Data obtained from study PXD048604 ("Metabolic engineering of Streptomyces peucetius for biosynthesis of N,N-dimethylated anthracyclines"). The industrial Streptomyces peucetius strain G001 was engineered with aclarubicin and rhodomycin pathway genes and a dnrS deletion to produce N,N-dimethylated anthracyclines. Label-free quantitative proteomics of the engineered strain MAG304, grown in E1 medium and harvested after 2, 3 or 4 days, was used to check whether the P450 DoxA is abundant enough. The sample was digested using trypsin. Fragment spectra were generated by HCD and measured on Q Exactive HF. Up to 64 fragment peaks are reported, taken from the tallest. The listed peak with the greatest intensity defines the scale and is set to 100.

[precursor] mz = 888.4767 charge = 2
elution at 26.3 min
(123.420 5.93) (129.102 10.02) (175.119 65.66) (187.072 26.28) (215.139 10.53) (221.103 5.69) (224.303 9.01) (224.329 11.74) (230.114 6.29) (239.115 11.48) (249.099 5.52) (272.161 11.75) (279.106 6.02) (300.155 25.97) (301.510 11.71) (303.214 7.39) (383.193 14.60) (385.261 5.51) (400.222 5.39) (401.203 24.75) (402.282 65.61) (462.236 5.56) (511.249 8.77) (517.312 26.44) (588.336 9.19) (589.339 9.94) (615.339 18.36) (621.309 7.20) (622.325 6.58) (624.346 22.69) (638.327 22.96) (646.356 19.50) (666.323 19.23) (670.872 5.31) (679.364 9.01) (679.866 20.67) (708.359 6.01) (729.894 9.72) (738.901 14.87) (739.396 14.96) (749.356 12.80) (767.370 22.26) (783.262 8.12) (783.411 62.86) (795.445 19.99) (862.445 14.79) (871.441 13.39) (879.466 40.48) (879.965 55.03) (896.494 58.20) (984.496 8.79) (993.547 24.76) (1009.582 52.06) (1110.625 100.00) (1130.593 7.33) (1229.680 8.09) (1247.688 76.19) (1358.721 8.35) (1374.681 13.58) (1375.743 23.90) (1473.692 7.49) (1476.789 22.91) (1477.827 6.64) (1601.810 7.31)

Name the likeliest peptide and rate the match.
GEITQHTLLHEDVKR (secure)

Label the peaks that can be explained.
- y1 +R, 175.119
- y2 +K, 303.214
- y3 +V, 402.282
- y4 +D, 517.312
- y5 +E, 646.356
- y6 +H, 783.411
- y7 +L, 896.494
- y8 +L, 1009.582
- y9 +T, 1110.625
- y10 +H, 1247.688
- y10++, 624.346
- y11 +Q, 1375.743
- y12 +T, 1476.789
- y12++, 738.901
- y13++ +I, 795.445
- b2 +GE, 187.072
- b3 +I, 300.155
- b4 +T, 401.203
- b6 +QH, 666.323
- b7 +T, 767.370
- b9 +LL, 993.547
- b10 +H, 1130.593
- b12 +ED, 1374.681
- b14 +VK, 1601.810
- y3-NH3, 385.261
- y10-H2O, 1229.680
- y10-H2O++, 615.339
- y11-NH3, 1358.721
- y11-H2O++, 679.364
- y11-NH3++, 679.866
- y12-H2O++, 729.894
- b4-H2O, 383.193
- b5-H2O, 511.249
- b7-H2O, 749.356
- b8-H2O, 862.445
- b11-H2O++, 621.309
- a3, 272.161
- a6, 638.327
- precursor-H2O++, 879.466
- precursor-NH3++, 879.965
- int IT, 215.139
- int HT-H2O, 221.103
- int TQ, 230.114
- int HT, 239.115
- y12++ M+1, 739.396

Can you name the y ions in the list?
y1, y2, y3, y4, y5, y6, y7, y8, y9, y10, y11, y12 and y13.

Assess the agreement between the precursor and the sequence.
We calculate m/z 888.4736, so the error is +3.5 ppm.

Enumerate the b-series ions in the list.
b2, b3, b4, b6, b7, b9, b10, b12 and b14.